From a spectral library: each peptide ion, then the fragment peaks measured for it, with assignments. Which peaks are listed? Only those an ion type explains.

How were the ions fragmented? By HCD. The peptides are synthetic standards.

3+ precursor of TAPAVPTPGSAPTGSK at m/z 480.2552
129.1020[12] "y1-H2O"
141.1020[13] "int AP-CO"
145.0969[100] "a2"
147.1127[9] "y1"
169.0969[78] "int AP"
173.0914[38] "b2"
245.1362[18] "y5²⁺"
268.1647[35] "int PAV"
291.1651[7] "y3"
442.7254[16] "y10-H2O²⁺"
471.2538[9] "y5-H2O"
489.2649[54] "y5"
491.2543[17] "y11-H2O²⁺"
560.2995[15] "y6"
624.8367[7] "y14-H2O²⁺"
647.3353[11] "y7"
704.3546[48] "y8"
801.4130[10] "y9"
981.4998[45] "y11-H2O"
Certainty: very high

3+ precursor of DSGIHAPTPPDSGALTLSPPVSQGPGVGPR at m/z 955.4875
110.0712[17] "H immonium"
169.1333[11] "int PV-CO"
187.1435[8] "int LT-CO"
197.1275[11] "int PV"
209.1033[7] "int HA"
215.1390[7] "int LT"
294.1805[7] "int PPV"
310.1392[16] "int PPD"
329.1905[12] "y3"
397.1693[7] "int PPDS"
454.1898[6] "int PPDSG"
482.2341[7] "a5"
510.2277[23] "b5"
525.2280[13] "int PPDSGA"
525.7902[10] "y11²⁺"
553.2700[14] "a6"
574.3142[48] "y12²⁺"
581.2660[42] "b6"
582.3375[6] "y6"
607.7745[18] "b13-H2O²⁺"
616.7773[10] "b13²⁺"
639.3585[25] "y7"
652.2983[18] "b14²⁺"
761.3576[14] "b8-H2O"
767.4195[7] "y8"
779.3662[39] "b8"
854.4468[28] "y9"
953.5117[9] "y10"
1050.5673[33] "y11"
1088.4973[7] "b11"
1130.5933[12] "y12-NH3"
1147.6195[100] "y12"
1234.6512[39] "y13"
1303.5857[13] "b14"
1347.7399[9] "y14"
1448.7947[7] "y15"
Certainty: very high